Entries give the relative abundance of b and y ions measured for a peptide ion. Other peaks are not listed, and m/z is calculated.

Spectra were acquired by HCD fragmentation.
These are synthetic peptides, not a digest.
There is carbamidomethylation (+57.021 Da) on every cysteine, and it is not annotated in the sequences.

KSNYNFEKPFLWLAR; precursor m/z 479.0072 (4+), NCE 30
175.119  45 y1, 180.124  5 y3++,
246.156  42 y2, 273.163  10 y4++,
330.177  6 b3, 359.240  100 y3,
451.766  4 y7++, 474.263  34 y11+++,
493.241  9 b4, 515.813  7 y8++,
545.319  66 y4, 554.775  5 b9++,
607.283  7 b5, 628.309  28 b10++,
653.869  13 y10++, 658.404  7 y5,
684.851  15 b11++, 777.891  9 b12++,
883.394  9 b7, 902.525  11 y7

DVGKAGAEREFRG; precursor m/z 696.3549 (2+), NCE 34
379.209  33 y3, 471.256  6 b5,
496.749  3 y9++, 508.251  4 y4,
560.797  4 y10++, 580.788  12 b11++,
589.307  10 y11++, 638.841  100 y12++,
658.839  9 b12++, 664.353  6 y5,
728.357  3 b8, 884.458  3 b9,
921.454  4 y8, 992.491  5 y9,
1013.501  11 b10, 1160.569  9 b11

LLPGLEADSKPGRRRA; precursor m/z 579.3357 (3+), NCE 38
227.175  14 b2, 246.156  11 y2,
464.283  67 y8++, 512.787  9 b10++,
521.797  7 y9++, 557.315  35 y10++,
621.837  36 y11++, 678.379  30 y12++,
706.889  100 y13++, 755.416  90 y14++

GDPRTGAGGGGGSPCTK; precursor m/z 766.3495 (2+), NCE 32
147.113  2 y1, 248.160  2 y2,
408.191  1 y3, 505.244  5 y4,
514.231  1 b13++, 649.297  1 y6,
680.325  100 y15++, 877.383  1 y10,
883.402  1 b11, 1027.455  1 b13,
1106.490  1 y13, 1284.539  1 b15,
1385.586  1 b16

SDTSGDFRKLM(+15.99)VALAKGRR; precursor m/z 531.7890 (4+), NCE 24
175.119  3 y1, 203.066  29 b2,
258.672  1 y4++, 304.114  7 b3,
377.566  1 y10+++, 388.242  1 y3,
391.146  1 b4, 435.785  1 y8++,
472.298  1 y12+++, 509.303  2 y9++,
521.321  23 y13+++, 554.275  2 b10++,
559.663  4 y14+++, 563.194  2 b6,
565.845  1 y10++, 578.670  25 y15+++,
607.681  50 y16+++, 641.363  100 y17+++,
650.679  3 b18+++, 679.706  13 y18+++

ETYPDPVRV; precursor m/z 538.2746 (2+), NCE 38
118.086  1 y1, 231.098  6 b2,
235.658  3 y4++, 274.187  2 y2,
341.698  10 y6++, 373.256  2 y3,
423.229  1 y7++, 470.309  100 y4,
585.336  10 y5, 682.388  37 y6,
845.452  5 y7

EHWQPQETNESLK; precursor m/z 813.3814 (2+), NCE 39
147.113  17 y1, 260.197  7 y2,
267.109  100 b2, 347.229  12 y3,
453.188  42 b3, 476.271  6 y4,
581.247  5 b4, 590.314  7 y5,
691.362  9 y6, 740.329  1 b12++,
806.358  1 b6, 820.405  6 y7,
948.463  2 y8, 1045.516  17 y9

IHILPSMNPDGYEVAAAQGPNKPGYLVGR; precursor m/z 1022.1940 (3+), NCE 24
175.119  3 y1, 251.150  29 b2,
364.234  48 b3, 477.318  35 b4,
550.814  2 y10++, 574.371  1 b5,
579.325  2 y11++, 661.403  1 b6,
734.350  1 b13++, 761.430  5 y7,
792.444  2 b7, 854.922  1 b16++,
863.965  1 y17++, 906.487  5 b8,
974.008  5 y19++, 1080.048  9 y21++,
1118.566  2 b10, 1137.069  5 y22++,
1157.643  4 y11, 1202.589  3 y23++,
1229.613  5 b24++, 1246.105  5 y24++,
1294.632  100 y25++, 1351.174  27 y26++,
1407.716  25 y27++, 1467.694  1 b13

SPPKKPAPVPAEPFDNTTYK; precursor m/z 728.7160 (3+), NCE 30
147.113  7 y1, 185.092  43 b2,
282.145  4 b3, 310.176  6 y2,
402.242  3 b8++, 410.240  5 b4,
411.224  4 y3, 451.777  15 b9++,
493.235  37 y8++, 500.303  3 b10++,
512.271  4 y4, 535.821  6 b11++,
538.335  10 b5, 557.756  2 y9++,
600.343  14 b12++, 626.314  15 y5,
641.801  69 y11++, 706.425  9 b7,
741.341  12 y6, 779.917  2 b15++,
823.907  2 y15++, 887.954  3 y16++,
888.410  13 y7, 902.546  51 b9,
937.986  2 b18++, 985.463  100 y8,
1000.528  19 y18++, 1070.636  2 b11,
1114.505  16 y9, 1185.542  17 y10,
1199.678  9 b12, 1282.595  50 y11,
1381.663  2 y12, 1646.806  3 y15

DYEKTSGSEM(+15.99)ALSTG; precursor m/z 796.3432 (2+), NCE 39
177.087  100 y2, 264.119  26 y3,
279.098  95 b2, 408.140  43 b3,
434.688  3 b8++, 499.209  12 b9++,
536.235  17 b4, 572.727  7 b10++,
608.245  3 b11++, 637.283  33 b5,
724.315  16 b6, 724.318  16 y7,
781.336  16 b7, 868.368  20 b8,
868.372  20 y9, 997.411  61 b9,
1144.446  7 b10, 1215.483  9 b11

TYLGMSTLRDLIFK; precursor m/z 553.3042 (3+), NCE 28
147.113  4 y1, 265.118  21 b2,
294.181  8 y2, 378.202  2 b3,
407.265  1 y3, 435.224  1 b4,
503.308  1 y8++, 520.349  2 y4,
546.824  2 y9++, 612.344  3 y10++,
635.376  1 y5, 640.855  46 y11++,
697.397  100 y12++, 778.929  7 y13++,
791.477  1 y6, 904.561  1 y7,
1005.609  1 y8, 1092.641  1 y9,
1280.703  1 y11